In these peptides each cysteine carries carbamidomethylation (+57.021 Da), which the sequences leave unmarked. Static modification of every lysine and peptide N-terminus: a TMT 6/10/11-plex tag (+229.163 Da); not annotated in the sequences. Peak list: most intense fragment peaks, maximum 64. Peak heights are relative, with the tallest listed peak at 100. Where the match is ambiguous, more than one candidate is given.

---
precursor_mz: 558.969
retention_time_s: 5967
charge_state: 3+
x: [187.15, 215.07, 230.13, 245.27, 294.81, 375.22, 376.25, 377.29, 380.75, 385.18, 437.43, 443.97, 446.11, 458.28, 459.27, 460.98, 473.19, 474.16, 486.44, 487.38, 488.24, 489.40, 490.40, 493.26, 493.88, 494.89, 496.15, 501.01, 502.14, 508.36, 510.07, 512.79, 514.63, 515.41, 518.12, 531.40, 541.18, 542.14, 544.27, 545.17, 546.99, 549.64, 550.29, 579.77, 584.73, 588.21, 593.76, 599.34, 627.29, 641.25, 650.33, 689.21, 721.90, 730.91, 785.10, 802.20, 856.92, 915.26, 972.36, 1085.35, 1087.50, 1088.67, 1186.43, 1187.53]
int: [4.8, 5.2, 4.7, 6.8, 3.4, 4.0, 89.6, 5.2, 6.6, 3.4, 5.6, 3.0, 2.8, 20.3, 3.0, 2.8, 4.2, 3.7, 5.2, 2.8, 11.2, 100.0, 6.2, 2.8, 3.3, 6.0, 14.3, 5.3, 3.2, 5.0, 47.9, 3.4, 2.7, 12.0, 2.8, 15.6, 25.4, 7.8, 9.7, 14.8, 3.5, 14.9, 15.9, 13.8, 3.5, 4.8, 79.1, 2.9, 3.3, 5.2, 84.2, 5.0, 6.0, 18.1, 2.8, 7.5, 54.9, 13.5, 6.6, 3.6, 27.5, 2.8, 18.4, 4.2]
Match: MM[Oxidation]LT[Phospho]IGDVIK
P(correct): 0.80
Other candidates: M[Oxidation]MLT[Phospho]IGDVIK (0.20)
The site of the modification is ambiguous.
Observed mass: 1673.885 Da
Peaks accounted for for the first candidate: 376.25 = y1+ | 377.29 = y1+ M+1 | 380.75 = y5++ | 458.28 = b5++ | 489.40 = y2+ | 490.40 = y2+ M+1 | 544.27 = b7++ | 545.17 = b8-H3PO4++ | 588.21 = y3+ | 593.76 = b8++ | 650.33 = b9++ | 802.20 = b4+ | 915.26 = b5+ | 972.36 = b6+ | 1087.50 = b7+ | 1088.67 = b7+ M+1 | 1186.43 = b8+ | 1187.53 = b8+ M+1

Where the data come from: Taxonomy: Homo sapiens. The protease here was trypsin. MS2 spectra: CID, acquired on Orbitrap Fusion Lumos. Low-resolution MS/MS; allow 0.5 m/z on fragment masses.